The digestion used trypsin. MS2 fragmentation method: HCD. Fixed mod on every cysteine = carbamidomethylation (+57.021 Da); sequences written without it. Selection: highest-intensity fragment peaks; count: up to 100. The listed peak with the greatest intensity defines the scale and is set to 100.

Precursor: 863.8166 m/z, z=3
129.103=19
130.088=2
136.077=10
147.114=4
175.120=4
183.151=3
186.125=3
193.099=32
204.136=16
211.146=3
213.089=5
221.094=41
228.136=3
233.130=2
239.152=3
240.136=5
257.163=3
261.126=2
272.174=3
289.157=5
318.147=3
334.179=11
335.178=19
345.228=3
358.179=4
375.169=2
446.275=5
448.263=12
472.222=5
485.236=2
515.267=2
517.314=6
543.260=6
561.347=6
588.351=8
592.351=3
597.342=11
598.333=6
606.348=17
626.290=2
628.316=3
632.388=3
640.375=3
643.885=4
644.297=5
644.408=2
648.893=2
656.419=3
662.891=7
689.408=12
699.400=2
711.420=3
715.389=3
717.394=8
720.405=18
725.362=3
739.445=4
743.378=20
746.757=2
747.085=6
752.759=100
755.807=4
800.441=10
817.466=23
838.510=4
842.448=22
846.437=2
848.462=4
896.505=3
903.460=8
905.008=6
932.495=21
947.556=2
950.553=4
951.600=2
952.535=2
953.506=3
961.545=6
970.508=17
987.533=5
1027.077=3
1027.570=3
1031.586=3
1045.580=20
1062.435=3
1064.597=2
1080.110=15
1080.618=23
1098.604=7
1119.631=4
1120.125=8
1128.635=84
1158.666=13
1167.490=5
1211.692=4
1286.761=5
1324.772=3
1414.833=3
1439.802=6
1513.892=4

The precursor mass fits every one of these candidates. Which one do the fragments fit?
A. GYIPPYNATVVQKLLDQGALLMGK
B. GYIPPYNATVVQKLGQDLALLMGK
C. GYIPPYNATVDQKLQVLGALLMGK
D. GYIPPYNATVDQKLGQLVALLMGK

Choice A (GYIPPYNATVVQKLLDQGALLMGK).

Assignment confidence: very high, 99%
Fragment assignments: [(129.103, "y1-H2O"), (130.088, "y1-NH3"), (136.077, "imm Y"), (147.114, "y1"), (183.151, "int(IP-CO)"), (186.125, "y2-H2O"), (193.099, "a2"), (204.136, "y2"), (211.146, "int(IP)"), (221.094, "b2"), (228.136, "int(VQ)"), (233.130, "int(PY-CO)"), (257.163, "int(QK)"), (261.126, "int(PY)"), (318.147, "y3-NH3"), (334.179, "b3"), (335.178, "y3"), (358.179, "int(PPY)"), (375.169, "int(PYN)"), (448.263, "y4"), (472.222, "int(PPYN)"), (543.260, "int(PPYNA)"), (561.347, "y5"), (632.388, "y6"), (643.885, "y12²⁺"), (689.408, "y7"), (699.400, "y13-NH3²⁺"), (752.759, "y21³⁺"), (800.441, "y8-NH3"), (817.466, "y8"), (932.495, "y9"), (1027.570, "y10-H2O"), (1031.586, "y19²⁺"), (1045.580, "y10"), (1080.110, "y20²⁺"), (1080.618, "y20²⁺+i"), (1119.631, "b21-NH3²⁺"), (1120.125, "y21-NH3²⁺"), (1128.635, "y21²⁺"), (1158.666, "y11"), (1286.761, "y12"), (1414.833, "y13"), (1513.892, "y14")]